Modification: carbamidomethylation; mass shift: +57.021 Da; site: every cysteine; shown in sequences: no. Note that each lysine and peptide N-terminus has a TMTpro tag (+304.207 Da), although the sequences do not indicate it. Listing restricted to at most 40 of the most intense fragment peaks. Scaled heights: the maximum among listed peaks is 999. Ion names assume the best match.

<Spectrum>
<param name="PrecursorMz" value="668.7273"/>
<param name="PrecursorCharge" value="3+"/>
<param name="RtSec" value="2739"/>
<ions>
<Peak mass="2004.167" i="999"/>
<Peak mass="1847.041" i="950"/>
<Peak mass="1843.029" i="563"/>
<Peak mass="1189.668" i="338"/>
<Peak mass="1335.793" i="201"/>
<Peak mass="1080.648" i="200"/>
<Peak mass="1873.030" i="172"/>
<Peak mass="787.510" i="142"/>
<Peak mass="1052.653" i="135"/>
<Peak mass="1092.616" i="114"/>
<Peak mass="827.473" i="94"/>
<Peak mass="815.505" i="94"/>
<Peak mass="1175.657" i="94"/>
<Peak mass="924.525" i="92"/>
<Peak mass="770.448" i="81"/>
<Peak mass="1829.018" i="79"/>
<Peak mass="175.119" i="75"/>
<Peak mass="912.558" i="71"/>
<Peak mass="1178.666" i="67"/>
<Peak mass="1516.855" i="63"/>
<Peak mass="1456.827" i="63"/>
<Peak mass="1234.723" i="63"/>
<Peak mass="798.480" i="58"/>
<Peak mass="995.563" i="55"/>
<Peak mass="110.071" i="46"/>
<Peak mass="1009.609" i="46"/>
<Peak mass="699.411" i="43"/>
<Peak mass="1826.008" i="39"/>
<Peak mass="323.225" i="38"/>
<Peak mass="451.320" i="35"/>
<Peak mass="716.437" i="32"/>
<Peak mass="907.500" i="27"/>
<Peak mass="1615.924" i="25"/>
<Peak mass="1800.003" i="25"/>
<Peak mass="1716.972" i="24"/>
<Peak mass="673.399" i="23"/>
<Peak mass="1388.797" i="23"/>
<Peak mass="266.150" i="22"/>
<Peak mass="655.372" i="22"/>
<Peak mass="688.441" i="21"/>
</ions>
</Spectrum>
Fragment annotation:
- 175.119: y(1) +R
- 673.399: y(6)
- 770.448: y(7) +P
- 827.473: y(8) +G
- 924.525: y(9) +P
- 995.563: y(10) +A
- 1092.616: y(11) +P
- 1189.668: y(12) +P
- 1456.827: y(15) +PAV
- 716.437: b(4)
- 815.505: b(5) +V
- 912.558: b(6) +P
- 1009.609: b(7) +P
- 1080.648: b(8) +A
- 1234.723: b(10) +PG
- 1388.797: b(12) +PG
- 1516.855: b(13) +Q
- 1615.924: b(14) +V
- 1716.972: b(15) +T
- 907.500: y(9)-NH3
- 699.411: b(4)-NH3
- 798.480: b(5)-NH3
- 688.441: a(4)
- 787.510: a(5)
- 1052.653: a(8)
- 2004.167: prec
- 266.150: internal-PPA
Possible peptides:
- SRPAVPPAPGPGQVTLR (prob. 99%)
Modified residues: only the fixed ones
Elemental formula: C83[13C]7H151N25[15N]2O24
Theoretical neutral mass: 2003.1601 Da
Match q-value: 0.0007
Source protein: Synaptic vesicle membrane protein VAT-1 homolog (Vat1, Q3MIE4)
Taxon: Rattus norvegicus
Measured neutral mass: 2003.160 Da
Peptide ends: one end was not made by the enzyme

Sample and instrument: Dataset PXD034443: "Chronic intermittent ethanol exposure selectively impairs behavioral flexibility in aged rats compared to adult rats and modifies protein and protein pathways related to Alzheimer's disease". Taxon: Rattus norvegicus. The sample: material: hippocampus; time: aged (70 weeks old at start); tmt mix: ethanol gavage and water gavage rats; fraction: 17. Proteins were cut into peptides with trypsin. For these measurements the instrument was Q Exactive HF.